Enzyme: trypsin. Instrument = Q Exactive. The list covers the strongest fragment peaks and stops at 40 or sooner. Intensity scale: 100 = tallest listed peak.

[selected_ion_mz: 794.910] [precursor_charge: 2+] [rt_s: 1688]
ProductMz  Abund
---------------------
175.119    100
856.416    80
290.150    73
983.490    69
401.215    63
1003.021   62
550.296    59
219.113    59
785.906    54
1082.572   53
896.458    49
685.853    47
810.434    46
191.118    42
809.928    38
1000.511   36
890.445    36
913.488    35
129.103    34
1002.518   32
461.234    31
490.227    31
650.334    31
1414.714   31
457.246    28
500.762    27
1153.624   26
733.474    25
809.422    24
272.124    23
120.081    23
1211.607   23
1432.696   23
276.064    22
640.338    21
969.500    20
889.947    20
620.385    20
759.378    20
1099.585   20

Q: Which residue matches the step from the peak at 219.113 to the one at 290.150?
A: Peak-to-peak difference 71.037; matches alanine (A), residue mass 71.037.

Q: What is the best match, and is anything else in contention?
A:
- AFAAEVSPQEEVRR (high, 99%)

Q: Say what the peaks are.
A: 175.119 [y_1]; 913.488 [y_7]; 457.246 [y_7 2+]; 1000.511 [y_8]; 500.762 [y_8 2+]; 1099.585 [y_9]; 550.296 [y_9 2+]; 650.334 [y_11 2+]; 685.853 [y_12 2+]; 219.113 [b_2]; 290.150 [b_3]; 490.227 [b_5]; 896.458 [y_7-NH3]; 983.490 [y_8-NH3]; 1211.607 [y_10-NH3]; 191.118 [a_2]; 785.906 [p-H2O 2+]; 272.124 [internal-AAE]; 120.081 [imm(F)]

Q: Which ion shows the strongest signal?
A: At m/z 175.119: y_1, corresponding to the last residue (R), charge 1+.

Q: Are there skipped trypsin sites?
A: 1 skipped, after R13.